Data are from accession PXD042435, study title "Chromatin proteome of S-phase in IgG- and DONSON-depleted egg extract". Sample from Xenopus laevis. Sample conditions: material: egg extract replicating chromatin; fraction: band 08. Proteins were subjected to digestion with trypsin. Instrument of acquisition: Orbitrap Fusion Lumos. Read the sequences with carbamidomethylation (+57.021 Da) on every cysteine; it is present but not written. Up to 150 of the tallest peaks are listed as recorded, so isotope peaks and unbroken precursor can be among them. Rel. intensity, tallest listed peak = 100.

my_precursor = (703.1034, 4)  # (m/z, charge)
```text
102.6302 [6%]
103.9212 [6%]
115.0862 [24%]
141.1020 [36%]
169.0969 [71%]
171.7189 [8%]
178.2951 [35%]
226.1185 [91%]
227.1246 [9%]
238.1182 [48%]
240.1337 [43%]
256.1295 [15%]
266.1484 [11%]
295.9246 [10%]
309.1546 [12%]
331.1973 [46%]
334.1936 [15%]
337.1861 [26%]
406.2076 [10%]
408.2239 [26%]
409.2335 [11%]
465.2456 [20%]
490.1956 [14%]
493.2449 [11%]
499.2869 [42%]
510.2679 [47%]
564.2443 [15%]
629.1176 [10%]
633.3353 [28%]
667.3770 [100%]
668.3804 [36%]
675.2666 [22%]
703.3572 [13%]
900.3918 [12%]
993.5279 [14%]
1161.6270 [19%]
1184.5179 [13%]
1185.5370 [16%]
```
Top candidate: IGNPQPYNDGQPQPAAPAPASAPAPAPSK (90%)
Modified residues: none; Precursor mass error: +0.5 ppm; Matched intensity: 55%; Cleavages seen: 7 of 28; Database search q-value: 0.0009
Assignments:
- y7, 667.3770
- int(PAS-H2O), 238.1182
- b5, 510.2679
- y3, 331.1973
- int(PAA), 240.1337
- y5, 499.2869
- y7 M+1, 668.3804
- int(PAAP), 337.1861
- int(PAAPA), 408.2239
- int(PQPAA), 465.2456
- y13, 1161.6270
- int(PAS), 256.1295
- y7++, 334.1936
- int(PYND), 490.1956
- y11, 993.5279
- b11, 1184.5179
- int(PAP), 266.1484
- b5-NH3, 493.2449